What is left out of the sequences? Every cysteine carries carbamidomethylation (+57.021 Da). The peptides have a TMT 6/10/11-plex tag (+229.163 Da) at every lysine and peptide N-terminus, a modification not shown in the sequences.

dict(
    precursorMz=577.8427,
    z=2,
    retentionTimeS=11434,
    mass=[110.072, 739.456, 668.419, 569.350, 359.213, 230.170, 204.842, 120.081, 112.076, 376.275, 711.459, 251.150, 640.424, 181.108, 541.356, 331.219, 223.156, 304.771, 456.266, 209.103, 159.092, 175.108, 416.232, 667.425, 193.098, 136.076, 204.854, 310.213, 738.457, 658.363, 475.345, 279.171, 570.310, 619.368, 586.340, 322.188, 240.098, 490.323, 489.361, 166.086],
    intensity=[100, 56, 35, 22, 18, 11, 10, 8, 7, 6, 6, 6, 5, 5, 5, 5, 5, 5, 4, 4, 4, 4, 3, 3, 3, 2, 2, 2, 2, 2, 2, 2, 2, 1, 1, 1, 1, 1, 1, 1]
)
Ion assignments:
y1 +F	166.086
y2 +L	279.171
y3 +H	416.232
y5 +VA	586.340
b1 +E	359.213
b2 +P	456.266
b3 +I	569.350
b4 +V	668.419
b5 +A	739.456
a1	331.219
a3	541.356
a4	640.424
a5	711.459
internal AH-CO	181.108
internal AH	209.103
internal HL-CO	223.156
internal HL	251.150
internal PIV	310.213
internal AHL	322.188
imm H	110.072
imm F	120.081
tag ion	230.170
Peptide: EPIVAHLF (prob. 0.99)
Modified residues: only the fixed ones
Chemical formula: C53[13C]4H88N11[15N]O13
Theoretical neutral mass: 1153.6698 Da
Precursor mass error: +0.9 ppm
Bond coverage: 7 of 7
Precursor neutral mass: 1153.671 Da

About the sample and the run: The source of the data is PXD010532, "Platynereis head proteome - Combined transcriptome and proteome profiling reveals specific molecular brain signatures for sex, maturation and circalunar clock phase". Derived from Platynereis dumerilii. Sample details: material: head; time: immature; mixed in run: new moon and free-running full moon, immature heads. Protease used: trypsin. MS/MS on Q Exactive, fragmentation by HCD.